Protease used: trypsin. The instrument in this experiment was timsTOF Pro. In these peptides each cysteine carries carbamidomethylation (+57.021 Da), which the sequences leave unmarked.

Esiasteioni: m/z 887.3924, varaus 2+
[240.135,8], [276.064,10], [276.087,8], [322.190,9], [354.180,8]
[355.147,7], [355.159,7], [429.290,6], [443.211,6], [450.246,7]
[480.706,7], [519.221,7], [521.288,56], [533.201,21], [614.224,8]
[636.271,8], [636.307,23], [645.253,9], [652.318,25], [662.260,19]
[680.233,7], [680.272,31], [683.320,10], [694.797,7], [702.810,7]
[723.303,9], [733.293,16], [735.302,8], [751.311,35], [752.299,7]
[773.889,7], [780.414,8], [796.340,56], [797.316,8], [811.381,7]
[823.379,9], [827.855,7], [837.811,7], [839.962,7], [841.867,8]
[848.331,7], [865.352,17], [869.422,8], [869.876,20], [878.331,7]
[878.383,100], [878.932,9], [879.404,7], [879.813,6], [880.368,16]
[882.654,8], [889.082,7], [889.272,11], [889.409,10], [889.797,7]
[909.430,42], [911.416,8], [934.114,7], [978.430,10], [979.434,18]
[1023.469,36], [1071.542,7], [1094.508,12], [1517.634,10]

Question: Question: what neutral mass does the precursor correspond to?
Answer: In daltons, 1772.770, from (m/z − 1.00728) × 2.

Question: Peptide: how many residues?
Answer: The peptide is 14 residues long.

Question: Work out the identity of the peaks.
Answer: 240.135 (b2-H2O); 276.064 (int(DC)); 322.190 (y2); 355.159 (b3-H2O); 450.246 (y3); 521.288 (y4); 533.201 (b4); 636.307 (y5); 662.260 (b5-H2O); 680.272 (b5); 733.293 (b6-H2O); 751.311 (b6); 796.340 (y6); 848.331 (b7-NH3); 865.352 (b7); 878.383 (parent-H2O^2+); 909.430 (y7); 978.430 (b8); 1023.469 (y8); 1094.508 (y9)

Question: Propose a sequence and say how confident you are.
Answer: EKDCFANICDAQFR
Estimated confidence: 0.99
Alternatives: none in contention